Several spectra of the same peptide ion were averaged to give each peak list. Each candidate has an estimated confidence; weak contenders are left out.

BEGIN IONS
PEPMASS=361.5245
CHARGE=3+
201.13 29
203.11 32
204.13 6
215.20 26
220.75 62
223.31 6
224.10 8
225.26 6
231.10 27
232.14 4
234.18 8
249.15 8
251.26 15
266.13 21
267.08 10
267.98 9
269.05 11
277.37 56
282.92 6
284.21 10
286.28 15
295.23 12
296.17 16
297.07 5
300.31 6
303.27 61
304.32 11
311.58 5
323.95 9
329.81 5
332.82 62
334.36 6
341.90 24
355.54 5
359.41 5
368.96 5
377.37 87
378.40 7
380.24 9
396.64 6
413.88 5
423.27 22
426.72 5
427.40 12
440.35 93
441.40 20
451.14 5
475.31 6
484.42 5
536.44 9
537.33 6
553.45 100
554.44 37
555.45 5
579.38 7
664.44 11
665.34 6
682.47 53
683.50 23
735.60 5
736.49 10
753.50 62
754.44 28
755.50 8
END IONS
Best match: DDVAELHKR
ID confidence: 99%
Mods: none
Share of listed intensity explained: 69%
Bonds covered: 7 of 8
Protein's organism: Escherichia coli
Order taken from the database: K8-R9
Ion assignments:
303.27: y2+
440.35: y3+
220.75: y3++
553.45: y4+
277.37: y4++
682.47: y5+
341.90: y5++
753.50: y6+
377.37: y6++
484.42: y8++
231.10: b2+
201.13: b4++
286.28: y2-NH3+
423.27: y3-NH3+
536.44: y4-NH3+
664.44: y5-H2O+
736.49: y6-NH3+
203.11: a2+
441.40: y3+ M+1
554.44: y4+ M+1
665.34: y5-H2O+ M+1
683.50: y5+ M+1
754.44: y6+ M+1

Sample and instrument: The biological material was derived from Escherichia coli. The fragments were produced by HCD. Low-resolution MS/MS; allow 0.5 m/z on fragment masses.